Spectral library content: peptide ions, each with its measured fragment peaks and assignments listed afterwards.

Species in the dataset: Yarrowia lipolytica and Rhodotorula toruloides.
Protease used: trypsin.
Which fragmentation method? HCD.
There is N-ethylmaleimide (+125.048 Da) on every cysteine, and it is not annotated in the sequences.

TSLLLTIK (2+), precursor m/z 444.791
110.070: 40
120.080: 33
129.065: 9
129.101: 8 <y1-H2O>
129.484: 7
133.807: 7
134.242: 6
135.182: 7
136.075: 16
147.112: 15 <y1>
148.204: 13
148.213: 13
148.225: 46
148.244: 10
161.091: 27 <a2>
166.060: 24
176.196: 8
178.309: 10
178.325: 23
189.086: 22 <b2>
199.106: 10
203.380: 9
207.074: 8
212.101: 18
230.113: 11
257.138: 30
260.196: 11 <y2>
268.107: 30
285.133: 100
288.134: 11
298.118: 19
309.155: 18
310.140: 19
327.165: 97
348.165: 21
361.244: 11 <y3>
366.822: 11
371.168: 48
371.657: 12
383.576: 11
397.162: 13
413.771: 12
415.170: 15
427.185: 13
435.694: 25
443.165: 16
448.195: 29
474.328: 15 <y4>
508.302: 10
534.245: 12
562.239: 91
587.410: 46 <y5>
608.347: 16
700.495: 57 <y6>
787.521: 26 <y7>
Match probability: 0.99

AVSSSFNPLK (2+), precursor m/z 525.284
120.081: 1 <Imm-F>
129.102: 1 <y1-H2O>
136.075: 1
143.117: 56 <a2>
147.076: 2 <int. SS-CO>
147.113: 4 <y1>
171.077: 2
171.112: 24 <b2>
175.071: 2 <int. SS>
175.119: 1
178.322: 1
185.165: 1
187.108: 1 <int. VS>
213.123: 1
213.159: 1
219.080: 4
247.074: 3
258.145: 4 <b3>
299.172: 2
304.096: 7
313.187: 1
327.166: 1 <b4-H2O>
344.194: 1 <y6-H2O++>
357.250: 10 <y3>
412.255: 2
414.197: 1 <b5-H2O>
418.216: 1
418.714: 2
422.222: 3
426.270: 2
431.228: 2 <y8-H2O++>
440.231: 1 <y8++>
459.269: 2
471.293: 3 <y4>
480.753: 2
494.760: 2
507.276: 2
516.278: 5 <prec-H2O++>
574.300: 1
575.295: 2
589.360: 1
591.369: 1
618.360: 5 <y5>
631.317: 7
632.318: 10
690.442: 1
705.391: 13 <y6>
733.349: 1
745.395: 2
792.424: 16 <y7>
801.422: 2
802.423: 5
843.435: 3
850.487: 1
861.443: 4 <y8-H2O>
879.456: 100 <y8>
889.442: 1
978.522: 2 <y9>
Match probability: 0.99